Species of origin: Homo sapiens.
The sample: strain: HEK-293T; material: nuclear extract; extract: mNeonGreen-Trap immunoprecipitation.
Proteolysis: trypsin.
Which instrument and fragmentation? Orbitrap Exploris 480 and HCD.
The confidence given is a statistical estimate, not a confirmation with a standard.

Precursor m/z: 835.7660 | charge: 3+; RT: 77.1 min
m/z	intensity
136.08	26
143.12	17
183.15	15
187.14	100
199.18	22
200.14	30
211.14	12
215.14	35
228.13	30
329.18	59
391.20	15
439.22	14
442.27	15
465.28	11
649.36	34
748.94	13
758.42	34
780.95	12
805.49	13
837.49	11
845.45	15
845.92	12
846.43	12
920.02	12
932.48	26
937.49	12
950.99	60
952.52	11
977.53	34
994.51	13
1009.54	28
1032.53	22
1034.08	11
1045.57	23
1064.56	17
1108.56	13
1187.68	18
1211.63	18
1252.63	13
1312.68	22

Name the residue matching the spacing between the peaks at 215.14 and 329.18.
A residue mass of 114.04, that of asparagine (N), matches the observed gap of 114.04.

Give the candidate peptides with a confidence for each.
* TINLYPLTNYTFGTKEPLYEK 99%

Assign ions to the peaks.
187.14 = a2, 950.99 = y16 2+, 329.18 = b3, 215.14 = b2, 649.36 = y5, 200.14 = internal IN-CO, 228.13 = internal IN, 136.08 = Y immonium, 1312.68 = y11, 1032.53 = y17 2+, 1211.63 = y10, 1064.56 = y9, 442.27 = b4, 183.15 = internal PL-CO, 391.20 = internal NLY, 439.22 = y3, 845.92 = y14 2+, 211.14 = internal PL

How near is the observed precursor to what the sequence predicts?
The computed m/z is 835.7686; the error is therefore -3.1 ppm.

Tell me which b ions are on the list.
b2, b3 and b4.

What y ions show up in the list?
y3, y5, y9, y10, y11, y14, y16 and y17.

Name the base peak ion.
m/z 187.14 is due to a2, that is, the first 2 residues (TI), charge 1+, minus CO.